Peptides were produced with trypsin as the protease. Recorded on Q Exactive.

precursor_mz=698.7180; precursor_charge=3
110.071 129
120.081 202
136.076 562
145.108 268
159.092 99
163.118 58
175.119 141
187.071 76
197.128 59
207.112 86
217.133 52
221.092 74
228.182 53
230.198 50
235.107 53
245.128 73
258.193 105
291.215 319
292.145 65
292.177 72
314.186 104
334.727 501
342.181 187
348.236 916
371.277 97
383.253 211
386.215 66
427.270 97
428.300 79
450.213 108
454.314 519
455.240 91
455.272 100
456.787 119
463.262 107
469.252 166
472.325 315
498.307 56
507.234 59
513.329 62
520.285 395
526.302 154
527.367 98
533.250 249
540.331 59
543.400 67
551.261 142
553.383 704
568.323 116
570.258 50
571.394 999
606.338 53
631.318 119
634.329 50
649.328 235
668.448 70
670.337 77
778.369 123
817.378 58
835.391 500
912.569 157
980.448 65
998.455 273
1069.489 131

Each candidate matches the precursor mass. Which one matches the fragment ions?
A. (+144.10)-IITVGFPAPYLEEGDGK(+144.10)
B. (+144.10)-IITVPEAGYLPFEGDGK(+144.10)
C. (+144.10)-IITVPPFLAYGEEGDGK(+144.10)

The answer is (+144.10)-IITVPPFLAYGEEGDGK(+144.10), option C.

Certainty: confident
Peak assignments: y1 +K(+144.10) 291.215, y2 +G 348.236, y3 +D 463.262, y4 +G 520.285, y5 +E 649.328, y6 +E 778.369, y7 +G 835.391, y8 +Y 998.455, y9 +A 1069.489, b1 +(+144.10)-I 258.193, b2 +I 371.277, b3 +T 472.325, b4 +V 571.394, b5 +P 668.448, b7 +PF 912.569, y5-H2O 631.318, y7-H2O 817.378, y8-H2O 980.448, b3-H2O 454.314, b4-H2O 553.383, a1 230.198, a4 543.400, int. GE 187.071, int. VP 197.128, int. AY-CO 207.112, int. PF-CO 217.133, int. YG 221.092, int. AY 235.107, int. PF 245.128, int. PPF 342.181, int. PPFLA 526.302, imm. F 120.081, imm. Y 136.076, whole tag 145.108